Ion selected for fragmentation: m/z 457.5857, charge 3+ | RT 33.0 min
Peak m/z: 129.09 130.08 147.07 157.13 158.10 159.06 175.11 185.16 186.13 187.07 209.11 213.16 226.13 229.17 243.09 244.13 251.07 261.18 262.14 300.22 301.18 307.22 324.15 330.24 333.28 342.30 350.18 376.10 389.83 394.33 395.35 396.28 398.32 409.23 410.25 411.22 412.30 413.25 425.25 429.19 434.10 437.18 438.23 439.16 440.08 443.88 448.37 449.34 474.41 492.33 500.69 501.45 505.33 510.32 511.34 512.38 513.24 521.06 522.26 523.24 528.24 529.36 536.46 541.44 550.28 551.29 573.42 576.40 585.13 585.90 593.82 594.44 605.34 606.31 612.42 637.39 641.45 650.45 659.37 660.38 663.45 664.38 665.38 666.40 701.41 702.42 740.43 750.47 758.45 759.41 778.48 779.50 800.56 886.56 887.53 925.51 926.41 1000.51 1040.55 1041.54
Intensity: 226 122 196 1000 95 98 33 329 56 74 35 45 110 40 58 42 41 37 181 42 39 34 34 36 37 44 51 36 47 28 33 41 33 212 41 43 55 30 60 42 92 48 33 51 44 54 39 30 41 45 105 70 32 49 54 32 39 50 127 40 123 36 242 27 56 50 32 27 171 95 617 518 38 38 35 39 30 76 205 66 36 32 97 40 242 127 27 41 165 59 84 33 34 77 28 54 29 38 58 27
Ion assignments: y1-18 (129.09), y1 (147.07), a2 (157.13), b2 (185.16), y2 (262.14), b3 (300.22), b6^2+ (307.22), y3 (409.23), y3 iso1 (410.25), b8^2+ (425.25), y11^3+ (434.10), y8^2+ (500.69), y4-17 (505.33), y4 (522.26), y4 iso1 (523.24), y9^2+ (536.46), y10^2+ (593.82), y5 (659.37), y5 iso1 (660.38), y6 (758.45), y6 iso1 (759.41), y7 (886.56), y7 iso1 (887.53), y8 (1000.51)
Rank 1: AIDANKVHIFDK - 99%
Chemical formula: C62H99N17O18
Calculated monoisotopic mass: 1369.7354 Da
Mass error: -0.1 ppm
Share of listed intensity explained: 48%
Bond coverage: 11 of 11
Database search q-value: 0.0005
Protein match: ABC transporter related (Ccel_2909, B8I8A3)
Residues: 353-364
Taxon: Ruminiclostridium cellulolyticum

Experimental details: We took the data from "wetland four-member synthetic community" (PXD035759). Digestion was done with trypsin. Mass spectrometer: LTQ Orbitrap Elite. Fragmentation method: HCD. Fragment masses are of low resolution, good to about 0.5 m/z.